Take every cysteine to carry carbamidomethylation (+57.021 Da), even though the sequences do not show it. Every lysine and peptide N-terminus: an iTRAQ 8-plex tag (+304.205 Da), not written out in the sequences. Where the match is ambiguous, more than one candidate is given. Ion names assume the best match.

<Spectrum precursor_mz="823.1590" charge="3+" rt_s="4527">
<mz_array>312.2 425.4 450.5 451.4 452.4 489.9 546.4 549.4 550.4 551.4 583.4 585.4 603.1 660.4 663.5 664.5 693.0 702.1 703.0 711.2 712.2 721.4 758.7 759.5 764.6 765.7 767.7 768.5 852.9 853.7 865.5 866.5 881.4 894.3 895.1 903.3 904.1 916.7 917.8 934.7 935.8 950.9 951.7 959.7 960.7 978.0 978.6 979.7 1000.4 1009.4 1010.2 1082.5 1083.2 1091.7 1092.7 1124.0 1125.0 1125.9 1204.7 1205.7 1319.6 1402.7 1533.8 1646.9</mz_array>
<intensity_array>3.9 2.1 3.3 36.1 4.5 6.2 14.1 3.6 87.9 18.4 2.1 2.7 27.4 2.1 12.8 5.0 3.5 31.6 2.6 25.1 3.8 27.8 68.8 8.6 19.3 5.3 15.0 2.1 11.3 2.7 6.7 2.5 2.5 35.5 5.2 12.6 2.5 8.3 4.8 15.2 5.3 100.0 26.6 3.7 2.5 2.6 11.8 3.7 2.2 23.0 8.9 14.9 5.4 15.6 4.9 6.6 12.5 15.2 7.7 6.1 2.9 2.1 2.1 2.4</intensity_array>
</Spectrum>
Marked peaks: 451.4 = y1, 550.4 = y2, 663.5 = y3, 764.6 = y4, 934.7 = y6, 865.5 = b5, 978.6 = b6, 1091.7 = b7, 546.4 = b7 2+, 1204.7 = b8, 603.1 = b8 2+, 1319.6 = b9, 660.4 = b9 2+, 711.2 = b10 2+, 1533.8 = b11, 767.7 = b11 2+, 1646.9 = b12, 852.9 = b13 2+, 903.3 = b14 2+, 959.7 = b15 2+, 1009.4 = b16 2+, 1402.7 = b10-H2O, 702.1 = b10-H2O 2+, 758.7 = b11-H2O 2+, 894.3 = b14-H2O 2+, 452.4 = y1 M+1, 551.4 = y2 M+1, 664.5 = y3 M+1, 765.7 = y4 M+1, 866.5 = b5 M+1, 935.8 = y6 M+1, 979.7 = b6 M+1, 1092.7 = b7 M+1, 1205.7 = b8 M+1
Candidate: CTADILLLDTLLGTLVK
Conf.: 99%
Modifications: only the fixed ones
Error: -1.7 ppm
Matched intensity: 65%
Order not shown by the fragments: C1-I5

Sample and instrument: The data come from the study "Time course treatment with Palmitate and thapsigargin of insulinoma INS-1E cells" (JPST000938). The biological material was derived from Rattus rattus. Recorded for this sample: material: INS-1E insulinoma cells; strain: INS-1E. Cleaved with trypsin. Precursors were fragmented using CID; instrument: LTQ Orbitrap Velos. Fragment m/z values are accurate only to about 0.5.